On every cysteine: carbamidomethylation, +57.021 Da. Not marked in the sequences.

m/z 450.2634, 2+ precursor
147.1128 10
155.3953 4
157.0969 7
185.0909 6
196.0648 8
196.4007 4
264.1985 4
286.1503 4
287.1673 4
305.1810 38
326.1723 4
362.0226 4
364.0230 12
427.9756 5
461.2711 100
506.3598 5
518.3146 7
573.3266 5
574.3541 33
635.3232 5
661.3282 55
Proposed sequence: (pyro)-QTLLGVGTK, probability 0.95
Mods: cyclisation to pyroglutamate on the N-terminus | Share of listed intensity explained: 63% | Backbone bonds with an ion: 4 of 8 | Neutral mass: 898.512 Da | Order taken from the database: Q1-L3, G5-V6, G7-T8
Identified fragments:
147.11: y1
157.10: int GV
185.09: a2
287.17: y3-H2O
305.18: y3
326.17: b3
461.27: y5
574.35: y6

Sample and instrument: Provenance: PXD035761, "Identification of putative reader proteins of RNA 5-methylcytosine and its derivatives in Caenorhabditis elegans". Sample organism: Caenorhabditis elegans. Sample details: material: whole worm lysate, RNA bait pulldown; time: gravid adult; medium: NGM plates with E. coli HB101. The peptides come from proteins digested with trypsin. Instrument = Q Exactive. The peak lists were processed by MaxQuant, which moves fragments of known charge to their 1+ m/z.